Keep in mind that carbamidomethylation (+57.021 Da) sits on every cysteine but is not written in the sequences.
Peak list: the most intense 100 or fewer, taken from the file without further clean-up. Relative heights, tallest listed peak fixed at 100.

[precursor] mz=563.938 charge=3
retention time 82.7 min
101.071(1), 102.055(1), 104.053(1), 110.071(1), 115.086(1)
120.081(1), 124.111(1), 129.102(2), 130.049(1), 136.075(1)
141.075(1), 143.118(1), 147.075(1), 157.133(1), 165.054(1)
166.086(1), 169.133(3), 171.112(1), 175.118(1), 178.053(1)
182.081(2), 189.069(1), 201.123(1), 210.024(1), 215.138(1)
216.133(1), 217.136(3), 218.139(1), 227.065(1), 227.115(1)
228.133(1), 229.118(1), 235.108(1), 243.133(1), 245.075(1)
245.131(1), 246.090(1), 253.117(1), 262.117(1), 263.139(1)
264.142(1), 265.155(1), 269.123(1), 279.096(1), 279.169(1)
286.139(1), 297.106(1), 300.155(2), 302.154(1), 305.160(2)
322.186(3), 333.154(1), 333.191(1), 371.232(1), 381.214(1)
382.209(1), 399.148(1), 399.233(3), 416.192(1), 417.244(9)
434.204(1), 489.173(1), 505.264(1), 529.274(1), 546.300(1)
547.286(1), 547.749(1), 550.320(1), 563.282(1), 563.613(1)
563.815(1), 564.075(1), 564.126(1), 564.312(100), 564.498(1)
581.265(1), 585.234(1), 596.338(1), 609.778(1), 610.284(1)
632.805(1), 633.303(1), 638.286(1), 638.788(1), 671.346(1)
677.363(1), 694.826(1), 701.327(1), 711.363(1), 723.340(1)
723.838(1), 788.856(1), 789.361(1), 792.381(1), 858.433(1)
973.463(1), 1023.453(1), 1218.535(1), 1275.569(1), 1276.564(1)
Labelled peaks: 182.081 is y1 +Y, 253.117 is y2 +A, 381.214 is y3 +K, 596.338 is y5 +SK, 711.363 is y6 +D, 858.433 is y7 +F, 973.463 is y8 +D, 581.265 is y10++ +GM, 1218.535 is y11 +G, 609.778 is y11++, 1275.569 is y12 +G, 638.286 is y12++, 694.826 is y13++ +L, 723.340 is y14++ +G, 788.856 is y15++ +M, 245.131 is b2 +IM, 302.154 is b3 +G, 529.274 is b6 +LGG, 235.108 is y2-H2O, 217.136 is a2, 228.133 is int. GLG, 246.090 is int. GGM, 104.053 is Imm-M, 120.081 is Imm-F, 136.075 is Imm-Y, 218.139 is a2 M+1, 610.284 is y11++ M+1, 638.788 is y12++ M+1, 723.838 is y14++ M+1, 789.361 is y15++ M+1, 1276.564 is y12 M+1
Proposed sequence: IMGLGGGMDFDSKKAY (very high, 99%)
Modifications: none
Calculated monoisotopic mass: 1688.7902 Da
Explained intensity: 12%
Bond coverage: 13 of 15
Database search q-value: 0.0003
Peptide ends: one end was not made by the enzyme
Order not fixed by the main ion series: G7-M8, S12-K13

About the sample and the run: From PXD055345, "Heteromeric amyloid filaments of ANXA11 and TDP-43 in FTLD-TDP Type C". The sample was prepared from Homo sapiens. Sample details: material: prefrontal cortex, sarkosyl-insoluble filament extract; clinical group: FTLD-TDP type C; extract: sarkosyl-insoluble, chymotrypsin digest; fraction: 1. Digestion enzyme: chymotrypsin. Measured on Q Exactive Plus (HCD).